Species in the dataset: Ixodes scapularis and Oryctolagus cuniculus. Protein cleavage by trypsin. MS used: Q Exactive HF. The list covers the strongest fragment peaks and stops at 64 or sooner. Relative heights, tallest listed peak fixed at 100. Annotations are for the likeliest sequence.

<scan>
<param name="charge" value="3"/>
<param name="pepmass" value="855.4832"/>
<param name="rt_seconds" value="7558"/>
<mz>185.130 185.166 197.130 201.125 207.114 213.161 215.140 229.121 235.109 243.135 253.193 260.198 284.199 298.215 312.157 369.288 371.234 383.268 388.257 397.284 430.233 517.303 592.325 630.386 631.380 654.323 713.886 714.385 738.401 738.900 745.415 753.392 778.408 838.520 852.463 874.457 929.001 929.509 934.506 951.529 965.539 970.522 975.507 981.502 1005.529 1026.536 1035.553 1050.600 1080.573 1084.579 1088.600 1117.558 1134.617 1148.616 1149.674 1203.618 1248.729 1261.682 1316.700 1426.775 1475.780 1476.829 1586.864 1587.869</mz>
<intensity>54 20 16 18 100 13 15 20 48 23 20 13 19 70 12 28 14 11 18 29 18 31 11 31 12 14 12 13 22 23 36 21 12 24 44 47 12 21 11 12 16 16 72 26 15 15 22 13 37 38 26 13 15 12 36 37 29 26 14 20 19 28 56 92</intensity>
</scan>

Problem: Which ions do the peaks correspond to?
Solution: 260.20 y2 +LK, 388.26 y3 +Q, 517.30 y4 +E, 630.39 y5 +L, 745.42 y6 +D, 874.46 y7 +E, 975.51 y8 +T, 1088.60 y9 +L, 1203.62 y10 +D, 1316.70 y11 +L, 970.52 y17^2, 1084.58 y19^2 +VE, 185.13 b2 +LA, 298.22 b3 +L, 397.28 b4 +V, 838.52 b8, 1050.60 b10 +PD, 1149.67 b11 +V, 1248.73 b12 +V, 371.23 y3-NH3, 1026.54 y18-NH3^2, 1080.57 b20-NH3^2, 369.29 a4, 185.17 internal LV-CO, 197.13 internal LT-H2O, 201.13 internal VE-CO, 213.16 internal LV, 215.14 internal LT, 229.12 internal VE, 243.14 internal LE, 284.20 internal ALV, 312.16 internal PDV, 383.27 internal ALVV

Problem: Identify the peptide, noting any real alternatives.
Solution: LALVVEGRPDVVLDLTEDLEQLK, probability 99%

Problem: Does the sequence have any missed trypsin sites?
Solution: Missed sites: 0.

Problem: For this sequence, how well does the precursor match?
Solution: The theoretical value, m/z 855.4776, yields a relative error of +6.6 ppm.